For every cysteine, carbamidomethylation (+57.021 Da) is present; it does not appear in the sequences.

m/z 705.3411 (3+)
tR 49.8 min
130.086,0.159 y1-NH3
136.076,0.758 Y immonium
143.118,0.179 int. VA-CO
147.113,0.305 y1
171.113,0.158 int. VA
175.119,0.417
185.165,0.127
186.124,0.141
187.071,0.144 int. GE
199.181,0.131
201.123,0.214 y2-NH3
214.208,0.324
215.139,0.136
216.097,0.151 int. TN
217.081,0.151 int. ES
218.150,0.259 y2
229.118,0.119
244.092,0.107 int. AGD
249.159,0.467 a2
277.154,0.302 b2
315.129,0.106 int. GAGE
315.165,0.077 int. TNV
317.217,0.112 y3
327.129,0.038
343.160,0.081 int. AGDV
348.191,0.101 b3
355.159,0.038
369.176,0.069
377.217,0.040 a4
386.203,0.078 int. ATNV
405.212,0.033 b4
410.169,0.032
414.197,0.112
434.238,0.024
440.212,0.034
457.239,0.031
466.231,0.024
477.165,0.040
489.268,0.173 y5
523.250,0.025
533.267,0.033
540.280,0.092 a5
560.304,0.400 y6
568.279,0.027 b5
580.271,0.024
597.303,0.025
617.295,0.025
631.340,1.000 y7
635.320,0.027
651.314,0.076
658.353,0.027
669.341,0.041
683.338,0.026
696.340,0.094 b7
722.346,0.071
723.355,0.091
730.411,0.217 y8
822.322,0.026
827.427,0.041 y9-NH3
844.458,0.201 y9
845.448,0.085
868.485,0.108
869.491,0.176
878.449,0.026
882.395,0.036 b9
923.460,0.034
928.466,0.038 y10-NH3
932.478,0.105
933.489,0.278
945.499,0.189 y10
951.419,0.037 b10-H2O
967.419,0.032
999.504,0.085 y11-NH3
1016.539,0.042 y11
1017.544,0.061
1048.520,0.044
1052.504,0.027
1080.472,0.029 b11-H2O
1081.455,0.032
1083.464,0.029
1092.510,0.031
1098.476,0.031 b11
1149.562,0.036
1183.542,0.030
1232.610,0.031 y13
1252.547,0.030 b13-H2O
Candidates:
1. LYAGYGAGESEATNVAAGDVAK | 99%
Modified residues: none | Formula: C91H140N24O34 | Calculated monoisotopic mass: 2112.9964 Da | Mass error: +2.4 ppm | Share of listed intensity explained: 66% | Bond coverage: 16 of 21 | Observed mass: 2113.001 Da

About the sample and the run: enzyme=trypsin. The mass spectrometer was Q Exactive.